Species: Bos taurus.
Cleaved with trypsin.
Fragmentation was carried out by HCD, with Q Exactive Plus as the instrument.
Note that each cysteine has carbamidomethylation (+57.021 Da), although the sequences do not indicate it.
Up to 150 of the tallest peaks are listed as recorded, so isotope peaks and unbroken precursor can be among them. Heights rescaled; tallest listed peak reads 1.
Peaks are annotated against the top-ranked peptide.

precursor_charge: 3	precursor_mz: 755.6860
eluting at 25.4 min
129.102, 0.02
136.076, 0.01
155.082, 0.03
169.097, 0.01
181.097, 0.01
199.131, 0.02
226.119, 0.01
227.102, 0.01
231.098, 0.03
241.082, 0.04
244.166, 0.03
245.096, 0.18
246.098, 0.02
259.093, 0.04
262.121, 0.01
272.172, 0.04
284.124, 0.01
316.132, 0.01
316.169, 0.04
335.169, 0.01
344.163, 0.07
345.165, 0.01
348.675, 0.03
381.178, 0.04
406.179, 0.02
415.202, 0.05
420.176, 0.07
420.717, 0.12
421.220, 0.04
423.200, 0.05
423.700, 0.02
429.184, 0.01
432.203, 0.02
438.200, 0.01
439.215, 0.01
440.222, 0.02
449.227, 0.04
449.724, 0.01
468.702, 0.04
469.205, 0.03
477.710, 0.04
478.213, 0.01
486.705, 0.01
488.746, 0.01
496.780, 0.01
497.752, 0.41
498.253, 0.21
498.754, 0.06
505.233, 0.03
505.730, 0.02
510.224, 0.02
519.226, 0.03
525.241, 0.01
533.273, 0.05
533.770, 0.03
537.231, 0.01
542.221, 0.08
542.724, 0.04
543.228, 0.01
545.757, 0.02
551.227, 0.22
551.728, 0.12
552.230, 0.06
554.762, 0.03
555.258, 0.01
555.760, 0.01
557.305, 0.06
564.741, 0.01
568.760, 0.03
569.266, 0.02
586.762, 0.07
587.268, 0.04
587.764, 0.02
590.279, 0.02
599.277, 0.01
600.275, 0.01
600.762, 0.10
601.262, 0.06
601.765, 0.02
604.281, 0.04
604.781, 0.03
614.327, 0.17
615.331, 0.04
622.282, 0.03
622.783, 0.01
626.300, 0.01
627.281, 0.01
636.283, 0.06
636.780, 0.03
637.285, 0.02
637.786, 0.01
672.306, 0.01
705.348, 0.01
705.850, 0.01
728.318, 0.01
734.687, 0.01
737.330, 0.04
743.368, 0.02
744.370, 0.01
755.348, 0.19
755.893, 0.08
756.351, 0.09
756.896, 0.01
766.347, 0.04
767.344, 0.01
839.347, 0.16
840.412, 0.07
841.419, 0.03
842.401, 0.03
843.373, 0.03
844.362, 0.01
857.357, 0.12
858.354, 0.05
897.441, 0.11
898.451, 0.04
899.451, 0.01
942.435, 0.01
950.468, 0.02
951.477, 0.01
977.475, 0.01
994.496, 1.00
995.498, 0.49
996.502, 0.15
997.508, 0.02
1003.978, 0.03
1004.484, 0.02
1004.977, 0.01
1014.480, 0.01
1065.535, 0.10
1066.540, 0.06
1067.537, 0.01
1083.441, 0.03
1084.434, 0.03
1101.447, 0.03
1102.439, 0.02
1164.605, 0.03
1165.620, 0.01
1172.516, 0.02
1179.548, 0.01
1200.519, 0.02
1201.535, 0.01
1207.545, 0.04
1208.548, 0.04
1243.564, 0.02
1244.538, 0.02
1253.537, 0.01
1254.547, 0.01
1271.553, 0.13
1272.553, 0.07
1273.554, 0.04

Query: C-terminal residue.
R, that is, arginine.

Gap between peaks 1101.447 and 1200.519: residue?
Gap of 99.072 observed, consistent with residue mass 99.068 for valine (V).

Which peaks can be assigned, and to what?
- int(GP), 155.082
- int(AP), 169.097
- int(APG), 226.119
- int(PE), 227.102
- a2, 231.098
- b2-H2O, 241.082
- int(PM[+15.9949]), 245.096
- int(PM[+15.9949]) 13C, 246.098
- b2, 259.093
- y2, 272.172
- int(GPE), 284.124
- int(PM[+15.9949]V), 344.163
- int(PM[+15.9949]V) 13C, 345.165
- int(PGPE), 381.178
- int(PM[+15.9949]VA), 415.202
- b8-H2O²⁺, 420.176
- y8²⁺, 420.717
- y8²⁺ 13C, 421.220
- b8²⁺, 429.184
- int(PGPEG), 438.200
- y9-H2O²⁺, 440.222
- y9²⁺, 449.227
- b9-H2O²⁺, 468.702
- b9-H2O²⁺ 13C, 469.205
- b9²⁺, 477.710
- b9²⁺ 13C, 478.213
- y10-H2O²⁺, 488.746
- y10²⁺, 497.752
- y10²⁺ 13C, 498.253
- y10²⁺ 13C2, 498.754
- b5-H2O, 525.241
- y11²⁺, 533.273
- y11²⁺ 13C, 533.770
- b10-H2O²⁺, 542.221
- b10-H2O²⁺ 13C, 542.724
- b10-H2O²⁺ 13C2, 543.228
- b10²⁺, 551.227
- b10²⁺ 13C, 551.728
- b10²⁺ 13C2, 552.230
- y5, 557.305
- b11²⁺, 600.762
- b11²⁺ 13C, 601.262
- b11²⁺ 13C2, 601.765
- y6, 614.327
- y6 13C, 615.331
- b12-H2O²⁺, 627.281
- b12²⁺, 636.283
- b12²⁺ 13C, 636.780
- b12²⁺ 13C2, 637.285
- b12²⁺ 13C3, 637.786
- y7, 743.368
- y7 13C, 744.370
- b8-H2O, 839.347
- b8, 857.357
- b8 13C, 858.354
- y9, 897.441
- y9 13C, 898.451
- y9 13C2, 899.451
- y10-NH3, 977.475
- y10, 994.496
- y10 13C, 995.498
- y10 13C2, 996.502
- y10 13C3, 997.508
- y20²⁺, 1003.978
- y20²⁺ 13C, 1004.484
- y20²⁺ 13C2, 1004.977
- y11, 1065.535
- y11 13C, 1066.540
- y11 13C2, 1067.537
- b10-H2O, 1083.441
- b10, 1101.447
- y12, 1164.605
- a11, 1172.516
- b11, 1200.519
- a12, 1243.564
- b12-H2O, 1253.537
- b12-H2O 13C, 1254.547
- b12, 1271.553
- b12 13C, 1272.553
- b12 13C2, 1273.554

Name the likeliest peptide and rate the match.
1. EEGARGPCPM[+15.9949]VAPGPEGPSTPR [secure]

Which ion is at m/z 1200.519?
m/z 1200.519 is labelled b11, which refers to the first 11 residues (EEGARGPCPMV), charge 1+.

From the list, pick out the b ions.
b2, b8, b9, b10, b11 and b12.